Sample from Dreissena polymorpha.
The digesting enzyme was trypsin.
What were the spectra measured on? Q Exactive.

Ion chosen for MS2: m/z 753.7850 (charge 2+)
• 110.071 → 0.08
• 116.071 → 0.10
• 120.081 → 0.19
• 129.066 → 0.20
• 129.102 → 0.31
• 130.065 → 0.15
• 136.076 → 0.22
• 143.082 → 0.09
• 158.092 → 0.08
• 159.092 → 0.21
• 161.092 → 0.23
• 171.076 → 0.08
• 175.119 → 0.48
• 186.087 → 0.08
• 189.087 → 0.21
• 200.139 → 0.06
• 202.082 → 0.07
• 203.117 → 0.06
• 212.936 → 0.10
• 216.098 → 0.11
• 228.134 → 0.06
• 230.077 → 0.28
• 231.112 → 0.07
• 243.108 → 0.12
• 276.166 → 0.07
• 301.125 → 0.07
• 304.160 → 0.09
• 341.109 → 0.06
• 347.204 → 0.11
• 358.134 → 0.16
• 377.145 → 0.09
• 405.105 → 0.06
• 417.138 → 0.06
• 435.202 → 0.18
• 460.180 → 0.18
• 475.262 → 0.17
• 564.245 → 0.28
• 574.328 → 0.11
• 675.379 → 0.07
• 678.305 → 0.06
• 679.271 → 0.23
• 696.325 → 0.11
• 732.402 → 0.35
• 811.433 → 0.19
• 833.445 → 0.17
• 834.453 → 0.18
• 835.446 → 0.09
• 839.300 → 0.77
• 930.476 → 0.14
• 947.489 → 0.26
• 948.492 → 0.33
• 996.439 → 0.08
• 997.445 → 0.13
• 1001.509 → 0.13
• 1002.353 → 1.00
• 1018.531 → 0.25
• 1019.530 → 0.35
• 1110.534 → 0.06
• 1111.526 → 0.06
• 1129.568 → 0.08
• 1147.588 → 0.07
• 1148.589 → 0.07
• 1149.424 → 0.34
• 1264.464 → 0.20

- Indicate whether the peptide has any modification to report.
  Yes, carbamidomethylation on C7.

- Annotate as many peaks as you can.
  175.119: y1, 304.160: y2, 435.202: y3, 564.245: y4, 679.271: y5, 839.300: y6, 1149.424: y8, 1264.464: y9, 129.066: b2, 243.108: b3, 358.134: b4, 158.092: y1-NH3, 341.109: b4-NH3, 186.087: internal AN, 202.082: internal ND-CO, 230.077: internal ND, 377.145: internal NDF, 405.105: internal C(+57.02)DE, 120.081: immonium F, 136.076: immonium Y

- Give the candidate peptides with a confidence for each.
  GANDFYC(+57.02)DEMER
Confidence: 99%
Probably mixed in: TSTDKYWNLQANTGTVQATR, 3+, precursor 752.37. Ions: 189.087: b2, 276.166: y2, 347.204: y3, 475.262: y4, 574.328: y5, 675.379: y6, 732.402: y7, 833.445: y8, 947.489: y9, 996.439: b8, 1018.531: y10